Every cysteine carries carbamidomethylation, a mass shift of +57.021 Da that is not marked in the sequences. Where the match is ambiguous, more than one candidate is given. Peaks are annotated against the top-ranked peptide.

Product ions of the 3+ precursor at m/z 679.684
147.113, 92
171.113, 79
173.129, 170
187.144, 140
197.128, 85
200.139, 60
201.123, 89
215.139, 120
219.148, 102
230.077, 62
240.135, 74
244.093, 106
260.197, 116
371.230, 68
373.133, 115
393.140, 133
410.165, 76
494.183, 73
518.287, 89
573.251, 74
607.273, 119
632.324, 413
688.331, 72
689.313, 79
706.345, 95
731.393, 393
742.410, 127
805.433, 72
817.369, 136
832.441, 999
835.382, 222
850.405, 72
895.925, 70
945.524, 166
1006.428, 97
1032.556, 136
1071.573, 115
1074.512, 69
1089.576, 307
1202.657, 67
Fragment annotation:
y1: 147.113
y2: 260.197
y4: 518.287
y5: 632.324
y6: 731.393
y7: 832.441
y8: 945.524
y9: 1032.556
y10: 1089.576
y11: 1202.657
b2: 215.139
b5: 607.273
b6: 706.345
b7: 835.382
y3-H2O: 371.230
y10-H2O: 1071.573
b2-H2O: 197.128
b6-H2O: 688.331
b6-NH3: 689.313
b7-H2O: 817.369
b10-H2O: 1074.512
a2: 187.144
int(IG): 171.113
int(SI-CO): 173.129
int(SI): 201.123
int(ND): 230.077
int(NE): 244.093
int(NEE): 373.133
int(YND): 393.140
ID: LTYNDVEIGSITVNEELK
Assignment confidence: firm
PTMs: none
Molecular formula: C89H145N21O33
Explained intensity: 84%
Bonds covered: 13 of 17
Source protein: Putative lipoprotein (PBR_1964, D8DWD4)
Species: Segatella baroniae
Precursor neutral mass: 2036.030 Da
Order taken from the database: L1-T2, Y3-D5

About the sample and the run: Source species: Segatella baroniae B14. Sample conditions: strain: B14; material: cells; medium: M2-B. Cleaved with trypsin. Instrument: Q Exactive HF; fragmentation: HCD.